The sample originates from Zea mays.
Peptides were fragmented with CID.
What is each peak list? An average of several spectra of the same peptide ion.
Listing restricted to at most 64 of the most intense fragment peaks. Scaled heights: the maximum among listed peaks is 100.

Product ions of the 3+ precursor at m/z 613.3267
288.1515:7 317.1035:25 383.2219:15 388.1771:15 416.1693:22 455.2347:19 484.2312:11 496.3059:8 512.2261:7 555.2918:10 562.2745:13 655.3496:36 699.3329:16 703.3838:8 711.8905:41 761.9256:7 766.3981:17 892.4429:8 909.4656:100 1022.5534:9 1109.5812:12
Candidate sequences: {"SDNVLSLSIPLHEATNK": "high"}
Modified residues: none; Calculated monoisotopic mass: 1836.9581 Da; Share of listed intensity explained: 84%; Bonds covered: 8 of 16; Residues the ladder does not order: S1-N3, S6-L7, P10-L11, E13-K17
Marked peaks: 562.27 is y5 | 699.33 is y6 | 909.47 is y8 | 455.23 is y8^2 | 1022.55 is y9 | 1109.58 is y10 | 555.29 is y10^2 | 655.35 is y12^2 | 711.89 is y13^2 | 317.10 is b3 | 416.17 is b4 | 892.44 is y8-17 | 512.23 is b5-17 | 388.18 is a4 | 288.15 is internal SLS